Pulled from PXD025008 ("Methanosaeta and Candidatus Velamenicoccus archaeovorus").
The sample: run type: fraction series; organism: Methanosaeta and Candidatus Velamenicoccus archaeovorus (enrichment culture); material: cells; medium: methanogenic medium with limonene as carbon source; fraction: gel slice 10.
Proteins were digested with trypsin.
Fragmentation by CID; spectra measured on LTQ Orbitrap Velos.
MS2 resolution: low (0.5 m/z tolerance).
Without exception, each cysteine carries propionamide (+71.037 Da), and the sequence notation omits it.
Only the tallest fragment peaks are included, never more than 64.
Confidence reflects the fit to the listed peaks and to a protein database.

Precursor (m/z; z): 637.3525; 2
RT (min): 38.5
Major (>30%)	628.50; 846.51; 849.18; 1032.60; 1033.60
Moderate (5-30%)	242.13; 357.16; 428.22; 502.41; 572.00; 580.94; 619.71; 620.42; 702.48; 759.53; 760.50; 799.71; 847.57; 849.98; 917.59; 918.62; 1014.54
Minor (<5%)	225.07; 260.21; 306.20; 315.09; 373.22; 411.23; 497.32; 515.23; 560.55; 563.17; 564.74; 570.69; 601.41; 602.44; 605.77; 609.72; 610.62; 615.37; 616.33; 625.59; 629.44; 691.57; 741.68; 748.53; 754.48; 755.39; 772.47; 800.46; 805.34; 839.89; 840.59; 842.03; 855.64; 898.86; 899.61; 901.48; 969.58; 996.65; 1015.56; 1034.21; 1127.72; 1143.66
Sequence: IQDASGTVEILK
Confidence: 99%
Modified residues: none; Molecular formula: C55H96N14O20; Explained intensity: 71%; Backbone bonds with an ion: 11 of 11; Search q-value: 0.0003; Neutral mass: 1272.690 Da; Stretches of unproven order: none
Explained peaks: y2 260.21, y4 502.41, y5 601.41, y6 702.48, y7 759.53, y8 846.51, y9 917.59, y10 1032.60, y11^2+ 580.94, b2 242.13, b3 357.16, b4 428.22, b5 515.23, b8 772.47, b9 901.48, b10 1014.54, b11 1127.72, y11-NH3 1143.66, y11-H2O^2+ 572.00, b2-NH3 225.07, b4-NH3 411.23, b5-H2O 497.32, b10-H2O 996.65, parent-H2O^2+ 628.50, y5 13C 602.44, y7 13C 760.50, y8 13C 847.57, y9 13C 918.62, y10 13C 1033.60